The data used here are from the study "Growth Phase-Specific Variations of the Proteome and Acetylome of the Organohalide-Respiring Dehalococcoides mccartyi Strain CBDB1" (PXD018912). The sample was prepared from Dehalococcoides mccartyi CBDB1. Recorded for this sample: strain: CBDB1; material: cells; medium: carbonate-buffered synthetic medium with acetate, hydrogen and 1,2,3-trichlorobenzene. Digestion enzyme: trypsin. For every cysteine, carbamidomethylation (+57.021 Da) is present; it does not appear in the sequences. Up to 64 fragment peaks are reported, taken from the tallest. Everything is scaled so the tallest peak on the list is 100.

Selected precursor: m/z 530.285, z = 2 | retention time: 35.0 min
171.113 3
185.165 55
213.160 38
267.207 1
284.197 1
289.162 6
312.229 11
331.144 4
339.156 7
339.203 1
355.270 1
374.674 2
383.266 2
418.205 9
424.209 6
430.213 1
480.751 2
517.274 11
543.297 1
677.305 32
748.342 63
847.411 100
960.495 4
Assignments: 289.162 y3 +GGR, 418.205 y4 +E, 517.274 y5 +V, 677.305 y6 +C, 339.156 y6^2, 748.342 y7 +A, 374.674 y7^2, 847.411 y8 +V, 424.209 y8^2, 960.495 y9 +I, 480.751 y9^2, 213.160 b2 +VI, 312.229 b3 +V, 383.266 b4 +A, 543.297 b5 +C, 185.165 a2, 355.270 a4, 171.113 internal VA, 284.197 internal IVA, 331.144 internal VAC, 430.213 internal VACV
Potential peptides: {"VIVACVEGGR": 0.99}
Modified residues: only the fixed ones
Bond coverage: 7 of 9